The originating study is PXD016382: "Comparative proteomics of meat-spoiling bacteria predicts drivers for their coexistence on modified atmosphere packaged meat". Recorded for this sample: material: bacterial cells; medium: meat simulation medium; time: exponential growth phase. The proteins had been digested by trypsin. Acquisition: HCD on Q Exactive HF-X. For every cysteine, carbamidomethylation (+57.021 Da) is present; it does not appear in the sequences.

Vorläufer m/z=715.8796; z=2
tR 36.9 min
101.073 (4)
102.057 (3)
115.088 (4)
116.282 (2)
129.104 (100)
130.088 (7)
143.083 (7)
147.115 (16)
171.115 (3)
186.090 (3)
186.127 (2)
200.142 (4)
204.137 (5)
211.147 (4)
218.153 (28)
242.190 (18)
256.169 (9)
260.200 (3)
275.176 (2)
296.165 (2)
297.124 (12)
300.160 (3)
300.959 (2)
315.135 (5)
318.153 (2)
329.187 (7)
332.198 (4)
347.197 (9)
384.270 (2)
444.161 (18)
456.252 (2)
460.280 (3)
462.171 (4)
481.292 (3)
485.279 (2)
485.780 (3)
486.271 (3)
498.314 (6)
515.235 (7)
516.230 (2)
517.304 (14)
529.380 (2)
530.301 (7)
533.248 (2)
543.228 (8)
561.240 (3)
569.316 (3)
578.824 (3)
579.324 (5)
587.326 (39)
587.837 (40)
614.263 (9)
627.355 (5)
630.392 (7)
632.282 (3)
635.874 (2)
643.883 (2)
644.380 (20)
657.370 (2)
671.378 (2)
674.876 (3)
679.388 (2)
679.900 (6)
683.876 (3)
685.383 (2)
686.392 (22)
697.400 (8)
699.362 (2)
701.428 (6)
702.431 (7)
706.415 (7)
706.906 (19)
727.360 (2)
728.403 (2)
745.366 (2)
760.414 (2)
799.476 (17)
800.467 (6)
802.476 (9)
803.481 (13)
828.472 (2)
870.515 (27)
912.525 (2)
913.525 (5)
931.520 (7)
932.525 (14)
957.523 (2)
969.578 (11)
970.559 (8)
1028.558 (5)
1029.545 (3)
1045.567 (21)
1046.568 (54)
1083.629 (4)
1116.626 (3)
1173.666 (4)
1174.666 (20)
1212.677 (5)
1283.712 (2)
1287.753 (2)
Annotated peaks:
mz,ion
147.115,y1 +K
204.137,y2 +G
275.176,y3 +A
332.198,y4 +G
530.301,y6 +PT
587.326,y7 +G
686.392,y8 +V
799.476,y9 +I
870.515,y10 +A
969.578,y11 +V
1116.626,y12 +M[Oxidation]
315.135,b3 +EGQ
462.171,b4 +M[Oxidation]
561.240,b5 +V
632.282,b6 +A
745.366,b7 +I
129.104,y1-H2O
130.088,y1-NH3
186.127,y2-H2O
569.316,y7-H2O
297.124,b3-H2O
444.161,b4-H2O
543.228,b5-H2O
614.263,b6-H2O
727.360,b7-H2O
102.057,a1
533.248,a5
683.876,precursor-CH4SO++
186.090,int. GAG
318.153,int. M[Oxidation]VA
101.073,imm. Q
Best hit: EGQM[Oxidation]VAIVGPTGAGK
Certainty: near certain, 99%
Modified residues: oxidation on M4
Chemical formula: C60H103N17O21S
Monoisotopic mass: 1429.7235 Da
Mass error: +14.8 ppm
Backbone bonds with an ion: 11 of 14
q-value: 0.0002
Residues the ladder does not order: E1-Q3, P10-T11